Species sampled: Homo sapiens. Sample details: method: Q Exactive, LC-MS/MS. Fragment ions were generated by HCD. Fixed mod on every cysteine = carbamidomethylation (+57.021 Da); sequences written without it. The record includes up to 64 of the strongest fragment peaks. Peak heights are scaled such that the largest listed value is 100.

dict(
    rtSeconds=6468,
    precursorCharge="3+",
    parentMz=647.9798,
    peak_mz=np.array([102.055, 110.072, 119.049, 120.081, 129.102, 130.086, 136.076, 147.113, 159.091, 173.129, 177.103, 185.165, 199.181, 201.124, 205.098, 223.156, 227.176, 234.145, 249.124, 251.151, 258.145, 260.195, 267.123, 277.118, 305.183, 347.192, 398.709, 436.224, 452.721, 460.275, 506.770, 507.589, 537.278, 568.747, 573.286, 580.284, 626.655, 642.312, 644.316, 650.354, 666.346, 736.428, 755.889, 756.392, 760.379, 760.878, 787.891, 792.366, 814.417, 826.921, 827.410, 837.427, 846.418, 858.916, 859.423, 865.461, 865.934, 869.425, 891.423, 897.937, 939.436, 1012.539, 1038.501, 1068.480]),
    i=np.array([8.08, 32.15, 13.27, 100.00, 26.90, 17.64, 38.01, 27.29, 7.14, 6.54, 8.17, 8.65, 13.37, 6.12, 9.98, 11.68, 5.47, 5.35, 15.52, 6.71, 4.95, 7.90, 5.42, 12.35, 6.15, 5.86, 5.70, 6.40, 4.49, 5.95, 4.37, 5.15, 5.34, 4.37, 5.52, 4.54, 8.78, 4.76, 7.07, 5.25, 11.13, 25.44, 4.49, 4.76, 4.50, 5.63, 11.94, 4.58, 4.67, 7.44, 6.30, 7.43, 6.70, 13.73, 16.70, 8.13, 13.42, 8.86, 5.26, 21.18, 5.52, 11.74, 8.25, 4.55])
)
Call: FGYSNRVVDLM(ox)AHMASK
P(correct): 0.99
Not ruled out: nothing close
Monoisotopic mass: 1940.9237 Da; Bonds covered: 10 of 16; Protein's organism: Homo sapiens; Neutral mass: 1940.918 Da
Matched peaks:
120.081: imm F
136.076: imm Y
110.072: imm H
147.113: y1
129.102: y1-18
897.937: y16^2
130.086: y1-17
865.934: y16-64^2
787.891: y14^2
205.098: b2
869.425: y15^2
626.655: precursor-64^3
1038.501: b9
177.103: a2
837.427: y15-64^2
644.316: y6
436.224: y4
305.183: y3
573.286: y5
234.145: y2
642.312: precursor-17^3
452.721: y8^2